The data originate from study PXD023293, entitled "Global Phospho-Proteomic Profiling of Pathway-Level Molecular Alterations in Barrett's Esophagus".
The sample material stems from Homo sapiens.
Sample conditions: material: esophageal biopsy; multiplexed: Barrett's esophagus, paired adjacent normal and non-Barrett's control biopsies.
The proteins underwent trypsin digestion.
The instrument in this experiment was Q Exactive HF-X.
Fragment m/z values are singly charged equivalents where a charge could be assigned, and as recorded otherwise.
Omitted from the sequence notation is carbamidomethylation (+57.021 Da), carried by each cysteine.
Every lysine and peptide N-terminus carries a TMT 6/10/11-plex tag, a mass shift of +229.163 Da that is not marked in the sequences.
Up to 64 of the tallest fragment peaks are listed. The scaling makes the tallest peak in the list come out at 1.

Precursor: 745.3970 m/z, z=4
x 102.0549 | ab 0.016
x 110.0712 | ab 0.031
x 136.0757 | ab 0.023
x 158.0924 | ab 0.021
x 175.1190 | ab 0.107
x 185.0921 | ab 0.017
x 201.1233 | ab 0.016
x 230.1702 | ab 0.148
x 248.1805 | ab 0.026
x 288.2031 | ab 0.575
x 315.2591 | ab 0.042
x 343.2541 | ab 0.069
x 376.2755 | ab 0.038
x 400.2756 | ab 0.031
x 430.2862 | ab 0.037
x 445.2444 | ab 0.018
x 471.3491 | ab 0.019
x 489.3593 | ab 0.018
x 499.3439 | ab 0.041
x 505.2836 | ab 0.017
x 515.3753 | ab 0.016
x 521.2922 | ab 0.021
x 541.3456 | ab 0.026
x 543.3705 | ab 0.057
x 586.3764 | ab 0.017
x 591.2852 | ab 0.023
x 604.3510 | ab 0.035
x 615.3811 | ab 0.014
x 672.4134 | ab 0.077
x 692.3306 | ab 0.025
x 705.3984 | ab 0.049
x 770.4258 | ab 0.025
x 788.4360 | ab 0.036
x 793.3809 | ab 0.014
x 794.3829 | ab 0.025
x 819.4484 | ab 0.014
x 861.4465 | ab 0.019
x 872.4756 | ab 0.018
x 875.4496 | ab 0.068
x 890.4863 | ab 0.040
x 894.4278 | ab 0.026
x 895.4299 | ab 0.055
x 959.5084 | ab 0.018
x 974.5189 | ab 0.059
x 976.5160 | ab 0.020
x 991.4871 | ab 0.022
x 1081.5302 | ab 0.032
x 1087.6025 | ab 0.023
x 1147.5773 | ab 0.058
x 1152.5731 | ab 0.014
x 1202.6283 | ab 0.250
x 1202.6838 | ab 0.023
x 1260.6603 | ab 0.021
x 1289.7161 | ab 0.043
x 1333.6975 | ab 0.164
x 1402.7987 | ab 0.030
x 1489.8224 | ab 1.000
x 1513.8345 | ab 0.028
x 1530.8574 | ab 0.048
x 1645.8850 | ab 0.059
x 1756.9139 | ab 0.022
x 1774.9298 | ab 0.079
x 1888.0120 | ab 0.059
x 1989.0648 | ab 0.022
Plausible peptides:
* ISIEM(+15.99)NGTLEDQLSHLKQYER	near certain, 99%
PTMs: oxidation on M5; Formula: C123[13C]8H214N32[15N]2O42S; Calculated monoisotopic mass: 2977.5585 Da; Observed mass: 2977.559 Da; Order taken from the database: N6-G7, H15-E20
Fragment matches: 1333.70 b10; 230.17 tag ion; 175.12 y1; 1774.93 y12; 672.41 b4; 343.25 b1; 1645.89 y11; 1888.01 y13; 543.37 b3; 1530.86 y10; 1289.72 y8; 315.26 a1; 430.29 b2; 110.07 imm(H); 1402.80 y9; 1513.83 y10-17; 1202.68 y7; 136.08 imm(Y); 1989.06 y14; 1756.91 y12-18; 158.09 y1-17; 102.05 imm(E); 515.38 a3; 819.45 b5